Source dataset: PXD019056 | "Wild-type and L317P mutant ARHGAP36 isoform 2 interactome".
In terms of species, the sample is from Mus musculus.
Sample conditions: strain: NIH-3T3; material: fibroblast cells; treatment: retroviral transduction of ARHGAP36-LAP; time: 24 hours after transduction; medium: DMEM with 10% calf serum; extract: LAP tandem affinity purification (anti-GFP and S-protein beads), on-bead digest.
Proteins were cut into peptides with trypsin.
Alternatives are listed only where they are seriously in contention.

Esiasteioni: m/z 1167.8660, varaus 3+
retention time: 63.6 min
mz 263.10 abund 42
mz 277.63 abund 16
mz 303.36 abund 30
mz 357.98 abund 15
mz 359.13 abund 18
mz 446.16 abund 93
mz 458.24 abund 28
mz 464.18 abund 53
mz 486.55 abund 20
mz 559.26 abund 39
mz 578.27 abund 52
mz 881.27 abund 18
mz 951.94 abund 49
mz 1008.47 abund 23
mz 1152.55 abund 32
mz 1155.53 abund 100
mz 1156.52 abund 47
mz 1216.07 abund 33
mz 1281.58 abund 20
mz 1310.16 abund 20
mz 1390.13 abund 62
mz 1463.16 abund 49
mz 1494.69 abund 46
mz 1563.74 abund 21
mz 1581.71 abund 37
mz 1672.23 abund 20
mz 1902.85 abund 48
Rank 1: DFNSIFSEMGAWTLPSHSPELPGPESETPGER (confidence 0.90)
Modifications: none
Chemical formula: C154H225N39O53S
Error: -2.0 ppm
Bond coverage: 11 of 31
Protein: HCLS1-associated protein X-1 (Hax1, O35387)
Protein positions: 88-119
Protein's organism: Mus musculus
Observed mass: 3500.576 Da
Matched peaks:
458.24	y(4)
1155.53	y(11)
578.27	y(11)^2
1494.69	y(14)
1581.71	y(15)
1902.85	y(18)
951.94	y(18)^2
1008.47	y(19)^2
1216.07	y(23)^2
1281.58	y(24)^2
1463.16	y(27)^2
263.10	b(2)
464.18	b(4)
1563.74	y(15)-H2O
359.13	b(3)-H2O
446.16	b(4)-H2O
559.26	b(5)-H2O